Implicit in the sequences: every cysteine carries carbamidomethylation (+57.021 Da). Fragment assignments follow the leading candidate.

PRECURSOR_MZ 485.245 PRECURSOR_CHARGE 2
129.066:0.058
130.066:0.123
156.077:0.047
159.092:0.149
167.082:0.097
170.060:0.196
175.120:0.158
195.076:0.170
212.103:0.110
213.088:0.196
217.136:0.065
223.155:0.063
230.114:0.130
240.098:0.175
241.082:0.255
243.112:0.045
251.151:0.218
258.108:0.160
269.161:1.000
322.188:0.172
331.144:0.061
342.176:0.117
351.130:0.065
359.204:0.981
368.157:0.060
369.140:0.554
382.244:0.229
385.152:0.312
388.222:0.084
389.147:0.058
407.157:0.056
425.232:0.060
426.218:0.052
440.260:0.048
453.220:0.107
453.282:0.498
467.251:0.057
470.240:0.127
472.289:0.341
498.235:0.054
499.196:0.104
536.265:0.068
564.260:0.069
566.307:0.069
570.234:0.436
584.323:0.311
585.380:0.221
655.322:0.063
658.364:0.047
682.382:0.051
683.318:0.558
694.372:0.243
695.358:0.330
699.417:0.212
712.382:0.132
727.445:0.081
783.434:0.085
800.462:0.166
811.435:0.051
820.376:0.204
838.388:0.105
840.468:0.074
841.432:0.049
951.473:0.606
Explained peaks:
m/z 269.16: y2 +HL
m/z 382.24: y3 +L
m/z 453.28: y4 +A
m/z 584.32: y5 +M
m/z 712.38: y6 +Q
m/z 841.43: y7 +E
m/z 258.11: b2 +QE
m/z 838.39: b7
m/z 251.15: y2-H2O
m/z 695.36: y6-NH3
m/z 240.10: b2-H2O
m/z 241.08: b2-NH3
m/z 368.16: b3-H2O
m/z 369.14: b3-NH3
m/z 499.20: b4-H2O
m/z 570.23: b5-H2O
m/z 683.32: b6-H2O
m/z 820.38: b7-H2O
m/z 230.11: a2
m/z 322.19: internal-ALH
m/z 331.14: internal-QMA
m/z 389.15: internal-EQM
Call: QEQMALHL
Match probability: 99%
Modified residues: none
Chemical formula: C41H68N12O13S
Theoretical neutral mass: 968.4750 Da
Explained intensity: 49%
Bonds covered: 7 of 7
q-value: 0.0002
Measured neutral mass: 968.475 Da
Order not fixed by the main ion series: none

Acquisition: Organisms in this study: Spodoptera frugiperda and Trichoplusia ni. Sample conditions: strain: High Five; material: cells; extract: tryptic peptides, high pH reversed-phase prefractionated; method: MaxQuant Andromeda peak list, HCD FTMS. The peptides come from proteins digested with trypsin. Charge deconvolution was applied to those fragments whose charge was readable.